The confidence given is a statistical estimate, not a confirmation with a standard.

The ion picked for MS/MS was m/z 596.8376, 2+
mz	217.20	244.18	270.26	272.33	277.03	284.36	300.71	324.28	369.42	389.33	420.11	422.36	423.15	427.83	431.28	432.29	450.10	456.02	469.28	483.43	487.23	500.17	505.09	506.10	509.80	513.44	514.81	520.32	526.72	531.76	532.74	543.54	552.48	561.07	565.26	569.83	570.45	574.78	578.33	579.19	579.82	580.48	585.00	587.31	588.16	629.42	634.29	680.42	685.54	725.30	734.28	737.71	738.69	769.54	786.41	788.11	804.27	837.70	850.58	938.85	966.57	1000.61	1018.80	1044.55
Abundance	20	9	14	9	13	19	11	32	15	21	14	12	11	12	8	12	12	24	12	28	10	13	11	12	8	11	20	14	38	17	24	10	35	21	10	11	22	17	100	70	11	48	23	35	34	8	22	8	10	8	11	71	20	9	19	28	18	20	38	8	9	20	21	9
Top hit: SALALGQYTLR (prob. 99%)
Chemical formula: C53H89N15O16; Calculated mass: 1191.6612 Da; Backbone bonds with an ion: 7 of 10; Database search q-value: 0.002; Stretches of unproven order: S1-L3, T9-L10
Identified fragments: 737.71 (y6) | 850.58 (y7) | 552.48 (y4) | 389.33 (y3) | 1018.80 (b10) | 1000.61 (b10-H2O) | 738.69 (y6 M+1) | 369.42 (y6²⁺) | 270.26 (y2-H2O) | 513.44 (b6) | 244.18 (a3) | 272.33 (b3) | 680.42 (y5)

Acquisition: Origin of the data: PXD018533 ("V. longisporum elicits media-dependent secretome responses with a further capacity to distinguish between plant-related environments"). This sample is of Verticillium longisporum origin. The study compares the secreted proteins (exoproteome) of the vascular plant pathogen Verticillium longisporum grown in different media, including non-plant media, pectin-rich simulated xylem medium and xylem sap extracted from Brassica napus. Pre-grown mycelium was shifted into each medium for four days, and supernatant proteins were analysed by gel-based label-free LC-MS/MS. Recorded for this sample: strain: Vl43; material: culture supernatant (exoproteome); medium: simulated xylem medium; time: 4 days in test medium after 4 days pre-culture. Digestion enzyme: trypsin. The peptide ions were fragmented by CID; the mass spectrometer was LTQ Orbitrap Velos. Low-resolution MS/MS; allow 0.5 m/z on fragment masses.